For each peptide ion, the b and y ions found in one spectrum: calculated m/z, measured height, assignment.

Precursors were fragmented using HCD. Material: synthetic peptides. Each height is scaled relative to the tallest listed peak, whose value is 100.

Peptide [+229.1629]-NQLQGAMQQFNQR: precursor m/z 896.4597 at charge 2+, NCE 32
175.119 (48) "y1" | 303.178 (13) "y2" |
344.213 (70) "b1" | 417.220 (16) "y3" |
472.272 (100) "b2" | 564.289 (19) "y4" |
585.356 (72) "b3" | 692.347 (18) "y5" |
713.414 (62) "b4" | 770.436 (29) "b5" |
820.406 (21) "y6" | 841.473 (59) "b6" |
951.447 (30) "y7" | 972.513 (49) "b7" |
1022.484 (18) "y8" | 1079.505 (77) "y9" |
1100.572 (35) "b8" | 1207.564 (85) "y10" |
1228.631 (26) "b9" | 1320.648 (53) "y11" |
1375.699 (10) "b10" | 1448.706 (36) "y12" |
1489.742 (11) "b11" | 1617.801 (25) "b12"

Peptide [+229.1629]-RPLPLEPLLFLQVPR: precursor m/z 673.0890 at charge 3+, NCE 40
175.119 (14) "y1" | 193.639 (3) "b1^2" |
272.172 (35) "y2" | 298.708 (14) "b3^2" |
347.234 (51) "b4^2" | 371.240 (14) "y3" |
386.271 (18) "b1" | 403.776 (40) "b5^2" |
468.297 (76) "b6^2" | 499.299 (29) "y4" |
516.824 (100) "b7^2" | 573.366 (49) "b8^2" |
596.408 (10) "b3" | 612.383 (41) "y5" |
629.908 (34) "b9^2" | 693.461 (4) "b4" |
703.442 (16) "b10^2" | 759.451 (72) "y6" |
759.984 (3) "b11^2" | 806.545 (13) "b5" |
824.013 (2) "b12^2" | 872.535 (61) "y7" |
873.548 (23) "b13^2" | 935.588 (36) "b6" |
985.619 (24) "y8" | 1082.672 (56) "y9" |
1145.724 (9) "b8" | 1211.715 (7) "y10" |
1258.808 (4) "b9" | 1324.799 (2) "y11" |
1405.877 (2) "b10" | 1421.851 (3) "y12" |
1631.988 (1) "y14"

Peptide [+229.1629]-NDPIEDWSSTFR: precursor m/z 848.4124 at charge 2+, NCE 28
175.119 (7) "y1" | 322.187 (1) "y2" |
344.213 (8) "b1" | 423.235 (1) "y3" |
459.240 (100) "b2" | 510.267 (1) "y4" |
597.299 (2) "y5" | 669.377 (3) "b4" |
783.378 (35) "y6" | 798.419 (6) "b5" |
898.405 (5) "y7" | 913.446 (26) "b6" |
1027.448 (1) "y8" | 1099.526 (1) "b7" |
1186.558 (1) "b8" | 1237.585 (31) "y10" |
1352.612 (2) "y11"

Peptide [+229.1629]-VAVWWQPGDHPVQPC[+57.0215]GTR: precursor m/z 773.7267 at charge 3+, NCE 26
175.119 (2) "y1" | 329.239 (7) "b1" |
400.276 (5) "b2" | 457.729 (13) "y8^2" |
499.344 (17) "b3" | 526.259 (23) "y9^2" |
583.772 (3) "y10^2" | 590.271 (25) "y5" |
660.809 (100) "y12^2" | 685.423 (36) "b4" |
703.364 (55) "b10^2" | 718.330 (9) "y6" |
724.839 (4) "y13^2" | 801.425 (8) "b12^2" |
817.398 (5) "y7" | 817.878 (4) "y14^2" |
865.454 (24) "b13^2" | 871.503 (21) "b5" |
910.918 (4) "y15^2" | 914.451 (58) "y8" |
995.971 (5) "y17^2" | 999.561 (39) "b6" |
1051.510 (7) "y9" | 1073.031 (3) "b17^2" |
1223.559 (2) "y11" | 1268.662 (9) "b9" |
1320.611 (17) "y12"

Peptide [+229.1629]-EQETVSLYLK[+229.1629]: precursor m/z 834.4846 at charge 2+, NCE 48
359.213 (100) "b1" | 376.276 (64) "y1" |
487.271 (64) "b2" | 489.360 (35) "y2" |
616.314 (96) "b3" | 652.423 (22) "y3" |
717.362 (77) "b4" | 765.507 (6) "y4" |
816.430 (35) "b5" | 852.539 (7) "y5" |
903.462 (39) "b6"

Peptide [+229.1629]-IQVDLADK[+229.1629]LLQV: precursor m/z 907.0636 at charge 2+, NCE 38
246.145 (5) "y2" | 343.254 (86) "b1" |
471.313 (81) "b2" | 472.313 (10) "y4" |
570.381 (26) "b3" | 671.411 (79) "b8^2" |
671.911 (40) "y10^2" | 685.408 (100) "b4" |
727.953 (99) "b9^2" | 784.495 (94) "b10^2" |
798.492 (30) "b5" | 829.571 (58) "y5" |
848.524 (63) "b11^2" | 869.529 (19) "b6" |
944.598 (17) "y6" | 984.556 (78) "b7" |
1015.635 (19) "y7" | 1128.719 (31) "y8" |
1243.746 (21) "y9" | 1342.814 (12) "y10" |
1470.873 (13) "y11"

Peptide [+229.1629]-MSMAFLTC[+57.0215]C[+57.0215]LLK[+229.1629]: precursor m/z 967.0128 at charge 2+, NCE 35
361.211 (23) "b1" | 376.276 (100) "y1" |
448.243 (37) "b2" | 489.360 (48) "y2" |
579.283 (45) "b3" | 650.320 (77) "b4" |
762.474 (32) "y4" | 797.389 (56) "b5" |
910.473 (61) "b6" | 922.505 (33) "y5" |
1023.553 (41) "y6" | 1136.637 (39) "y7" |
1283.705 (36) "y8" | 1354.742 (22) "y9" |
1572.815 (22) "y11"

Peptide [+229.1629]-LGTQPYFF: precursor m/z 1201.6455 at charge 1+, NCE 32
313.155 (4) "y2" | 343.254 (19) "b1" |
400.276 (14) "b2" | 501.323 (43) "b3" |
573.271 (9) "y4" | 629.382 (100) "b4" |
701.329 (2) "y5" | 726.435 (8) "b5" |
889.498 (31) "b6" | 1036.567 (21) "b7"

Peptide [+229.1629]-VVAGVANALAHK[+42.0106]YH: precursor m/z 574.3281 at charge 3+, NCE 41
156.077 (38) "y1" | 313.656 (13) "y4^2" |
319.140 (11) "y2" | 329.239 (23) "b1" |
349.174 (5) "y5^2" | 428.307 (24) "b2" |
489.246 (18) "y3" | 499.344 (21) "b3" |
556.366 (100) "b4" | 626.305 (7) "y4" |
655.434 (56) "b5" | 697.342 (10) "y5" |
726.471 (29) "b6" | 810.426 (2) "y6" |
840.514 (11) "b7" | 881.463 (2) "y7" |
911.551 (6) "b8" | 1024.635 (2) "b9" |
1095.672 (2) "b10"